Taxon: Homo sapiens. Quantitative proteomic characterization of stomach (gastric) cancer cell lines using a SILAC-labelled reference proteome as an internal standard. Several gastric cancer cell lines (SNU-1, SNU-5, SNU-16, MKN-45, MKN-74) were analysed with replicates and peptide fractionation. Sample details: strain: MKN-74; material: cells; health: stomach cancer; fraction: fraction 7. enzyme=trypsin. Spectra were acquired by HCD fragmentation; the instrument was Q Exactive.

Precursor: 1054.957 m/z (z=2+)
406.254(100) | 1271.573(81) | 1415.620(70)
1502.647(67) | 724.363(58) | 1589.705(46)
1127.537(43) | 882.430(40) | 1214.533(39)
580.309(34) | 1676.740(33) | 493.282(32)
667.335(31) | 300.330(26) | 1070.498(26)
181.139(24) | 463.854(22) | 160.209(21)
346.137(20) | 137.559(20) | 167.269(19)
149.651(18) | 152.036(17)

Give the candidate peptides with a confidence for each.
SSGNSSSSGSGSGSTSAGSSSPGAR[Label:13C(6)]
Match confidence: near certain, 99%

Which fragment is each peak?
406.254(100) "y4" | 1271.573(81) "y15" | 1415.620(70) "y17"
1502.647(67) "?" | 724.363(58) "y8" | 1589.705(46) "y19"
1127.537(43) "y13" | 882.430(40) "y10" | 1214.533(39) "?"
580.309(34) "y6" | 1676.740(33) "y20" | 493.282(32) "y5"
667.335(31) "y7" | 300.330(26) "?" | 1070.498(26) "y12"
181.139(24) "y1" | 463.854(22) "?" | 160.209(21) "?"
346.137(20) "b4" | 137.559(20) "?" | 167.269(19) "?"
149.651(18) "?" | 152.036(17) "?"

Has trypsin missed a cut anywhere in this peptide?
Missed cleavages: none.

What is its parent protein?
Aspartyl/asparaginyl beta-hydroxylase (ASPH, Q12797), residues 9 to 33.